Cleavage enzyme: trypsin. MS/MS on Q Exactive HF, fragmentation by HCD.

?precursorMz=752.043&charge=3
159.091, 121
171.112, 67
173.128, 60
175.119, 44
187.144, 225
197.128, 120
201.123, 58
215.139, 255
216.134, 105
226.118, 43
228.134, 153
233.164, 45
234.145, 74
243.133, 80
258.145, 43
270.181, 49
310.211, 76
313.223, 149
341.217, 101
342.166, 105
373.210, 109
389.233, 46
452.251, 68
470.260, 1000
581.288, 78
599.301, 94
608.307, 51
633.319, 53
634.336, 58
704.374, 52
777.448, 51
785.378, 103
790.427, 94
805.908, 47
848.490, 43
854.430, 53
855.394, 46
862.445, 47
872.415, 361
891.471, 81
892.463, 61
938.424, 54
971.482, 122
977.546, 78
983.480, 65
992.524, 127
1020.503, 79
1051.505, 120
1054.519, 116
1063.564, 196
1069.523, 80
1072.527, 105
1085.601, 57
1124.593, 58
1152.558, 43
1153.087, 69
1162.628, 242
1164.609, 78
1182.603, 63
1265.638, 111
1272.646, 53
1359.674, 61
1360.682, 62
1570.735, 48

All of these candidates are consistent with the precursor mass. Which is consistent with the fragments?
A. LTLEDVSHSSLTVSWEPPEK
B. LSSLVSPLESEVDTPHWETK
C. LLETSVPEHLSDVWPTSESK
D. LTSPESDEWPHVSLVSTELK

A - LTLEDVSHSSLTVSWEPPEK.

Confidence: confident
Annotation: 373.21 [y3] | 470.26 [y4] | 599.30 [y5] | 785.38 [y6] | 872.42 [y7] | 971.48 [y8] | 1072.53 [y9] | 1272.65 [y11] | 1359.67 [y12] | 1020.50 [y18(2+)] | 215.14 [b2] | 1069.52 [b10] | 1182.60 [b11] | 1054.52 [b19(2+)] | 258.15 [y2-H2O] | 452.25 [y4-H2O] | 581.29 [y5-H2O] | 855.39 [y7-NH3] | 197.13 [b2-H2O] | 310.21 [b3-H2O] | 1051.51 [b10-H2O] | 1164.61 [b11-H2O] | 1265.64 [b12-H2O] | 633.32 [b12-H2O(2+)] | 187.14 [a2] | 173.13 [int(SL-CO)] | 201.12 [int(SL)] | 243.13 [int(LE)] | 159.09 [immonium W] | 1360.68 [y12 13C]